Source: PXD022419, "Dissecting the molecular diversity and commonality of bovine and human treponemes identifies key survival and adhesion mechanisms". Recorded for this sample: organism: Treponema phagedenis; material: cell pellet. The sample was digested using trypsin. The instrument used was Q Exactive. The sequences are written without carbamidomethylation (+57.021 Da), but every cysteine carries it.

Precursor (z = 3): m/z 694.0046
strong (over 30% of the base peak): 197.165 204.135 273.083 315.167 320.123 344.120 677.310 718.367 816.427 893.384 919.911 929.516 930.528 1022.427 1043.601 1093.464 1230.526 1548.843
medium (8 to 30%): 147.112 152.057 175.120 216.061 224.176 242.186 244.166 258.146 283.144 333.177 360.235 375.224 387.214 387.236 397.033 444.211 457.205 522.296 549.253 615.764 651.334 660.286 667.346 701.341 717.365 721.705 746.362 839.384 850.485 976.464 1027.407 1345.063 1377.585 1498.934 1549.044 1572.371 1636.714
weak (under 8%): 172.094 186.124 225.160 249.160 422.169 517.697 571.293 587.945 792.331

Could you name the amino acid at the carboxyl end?
Lysine (K)

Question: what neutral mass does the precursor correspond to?
Computed: 2078.992 Da. Method: (m/z − 1.00728) × 3.

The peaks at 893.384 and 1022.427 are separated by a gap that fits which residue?
The peaks are 129.043 apart, matching glutamate (E) with residue mass 129.043.

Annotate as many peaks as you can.
y1 147.11 | y2 204.14 | y3 333.18 | y5 549.25 | y6 677.31 | y7 792.33 | y8 893.38 | y9 1022.43 | y10 1093.46 | y11 1230.53 | y11++ 615.76 | y12 1377.59 | y16++ 919.91 | y17++ 976.46 | b2 242.19 | b7 850.49 | y2-H2O 186.12 | y3-H2O 315.17 | y4-H2O 444.21 | y6-NH3 660.29 | b2-H2O 224.18 | b2-NH3 225.16 | b3-H2O 387.24

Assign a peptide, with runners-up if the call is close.
KIYGIQFHAETDQSEEGK
Confidence in the match: 99%
Other possibilities: nothing close

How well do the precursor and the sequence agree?
Theoretical m/z = 694.0042, thus error = +0.5 ppm.

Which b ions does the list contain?
b2 and b7.

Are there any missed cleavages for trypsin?
The peptide has 1, after K1.

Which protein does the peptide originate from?
GMP synthase [glutamine-hydrolyzing] (guaA, A0AAE6M8Q4, Treponema phagedenis), residues 163 to 180.